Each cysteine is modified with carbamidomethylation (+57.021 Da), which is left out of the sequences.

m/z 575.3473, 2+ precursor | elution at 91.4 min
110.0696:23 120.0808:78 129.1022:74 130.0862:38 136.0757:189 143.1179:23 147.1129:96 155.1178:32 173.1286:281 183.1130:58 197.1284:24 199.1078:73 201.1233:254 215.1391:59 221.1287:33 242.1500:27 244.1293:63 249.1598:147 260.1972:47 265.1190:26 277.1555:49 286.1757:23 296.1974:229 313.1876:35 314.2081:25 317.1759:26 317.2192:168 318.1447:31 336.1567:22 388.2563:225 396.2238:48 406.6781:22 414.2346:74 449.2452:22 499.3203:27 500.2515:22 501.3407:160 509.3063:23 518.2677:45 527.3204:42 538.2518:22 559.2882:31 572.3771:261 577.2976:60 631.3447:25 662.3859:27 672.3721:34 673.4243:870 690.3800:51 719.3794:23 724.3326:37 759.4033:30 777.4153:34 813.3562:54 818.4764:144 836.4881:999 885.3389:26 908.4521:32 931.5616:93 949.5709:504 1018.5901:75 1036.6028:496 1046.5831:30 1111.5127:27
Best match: LSLYTALAGIK
Match probability: 99%
Alternative assignments: none found
Modifications: none
Monoisotopic mass: 1148.6805 Da
Backbone bonds with an ion: 10 of 10
Neutral mass: 1148.680 Da
Residues whose order the peaks leave open: none
Ions assigned: 836.4881: y8 | 673.4243: y7 | 949.5709: y9 | 1036.6028: y10 | 173.1286: a2 | 572.3771: y6 | 201.1233: b2 | 296.1974: b3-H2O | 388.2563: y4 | 136.0757: imm Y | 317.2192: y3 | 501.3407: y5 | 249.1598: internal LY-CO | 818.4764: y8-H2O | 147.1129: y1 | 931.5616: y9-H2O | 1018.5901: y10-H2O | 129.1022: y1-H2O | 183.1130: b2-H2O | 277.1555: internal LY | 260.1972: y2 | 130.0862: y1-NH3 | 313.1876: internal ALAG | 318.1447: internal YTA-H2O | 242.1500: internal LAG | 265.1190: internal YT | 631.3447: b6-H2O | 314.2081: b3 | 286.1757: internal TAL | 336.1567: internal YTA

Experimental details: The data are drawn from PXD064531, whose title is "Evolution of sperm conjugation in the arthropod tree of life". The sample: organism: Cuerna striata; material: spermatostyles (pooled from several males); extract: SDS-PAGE gel slice, in-gel tryptic digest; fraction: gel slice 3. Proteolytic enzyme: trypsin. The instrument in this experiment was Orbitrap Fusion Lumos.